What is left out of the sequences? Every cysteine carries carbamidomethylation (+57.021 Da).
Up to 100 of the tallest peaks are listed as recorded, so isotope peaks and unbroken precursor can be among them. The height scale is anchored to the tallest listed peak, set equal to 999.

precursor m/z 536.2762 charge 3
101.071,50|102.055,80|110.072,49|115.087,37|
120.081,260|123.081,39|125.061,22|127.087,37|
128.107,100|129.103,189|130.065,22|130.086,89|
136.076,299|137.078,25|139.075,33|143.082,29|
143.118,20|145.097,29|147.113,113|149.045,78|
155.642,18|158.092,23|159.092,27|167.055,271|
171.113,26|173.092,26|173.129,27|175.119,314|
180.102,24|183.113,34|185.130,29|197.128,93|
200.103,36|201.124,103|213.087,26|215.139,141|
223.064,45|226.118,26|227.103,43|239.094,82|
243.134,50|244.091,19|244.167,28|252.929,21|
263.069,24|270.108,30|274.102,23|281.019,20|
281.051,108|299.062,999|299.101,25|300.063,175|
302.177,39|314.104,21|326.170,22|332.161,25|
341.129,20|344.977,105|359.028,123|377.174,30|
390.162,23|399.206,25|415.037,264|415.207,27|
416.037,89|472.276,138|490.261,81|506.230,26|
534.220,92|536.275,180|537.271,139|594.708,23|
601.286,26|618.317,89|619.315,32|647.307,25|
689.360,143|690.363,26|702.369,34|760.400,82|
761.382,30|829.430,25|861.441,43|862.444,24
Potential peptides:
#1 IM[+15.9949]DSALVTAAQLSDR - firm
Source protein: Clp R domain-containing protein (PHATRDRAFT_51134, B7G704) | Location: 367-381 | Observed mass: 1605.807 Da
Peak identities:
immonium Q: 101.071
y1-NH3: 158.092
y1: 175.119
b2-CH4SO: 197.128
y3: 377.174
y4: 490.261
a5: 506.230
b5: 534.220
parent³⁺: 536.275
y5-NH3: 601.286
y5: 618.317
a6: 619.315
b6: 647.307
y6: 689.360
y6 isotope: 690.363
y7: 760.400
y8: 861.441
y8 isotope: 862.444

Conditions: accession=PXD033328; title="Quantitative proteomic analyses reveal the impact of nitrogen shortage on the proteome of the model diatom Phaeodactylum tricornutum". The sample was sourced from Phaeodactylum tricornutum. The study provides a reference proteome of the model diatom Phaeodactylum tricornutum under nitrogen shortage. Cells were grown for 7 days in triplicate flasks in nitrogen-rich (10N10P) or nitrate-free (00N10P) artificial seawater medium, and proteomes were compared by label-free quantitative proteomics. Digestion: trypsin. Instrument: Q Exactive HF; fragmentation: HCD.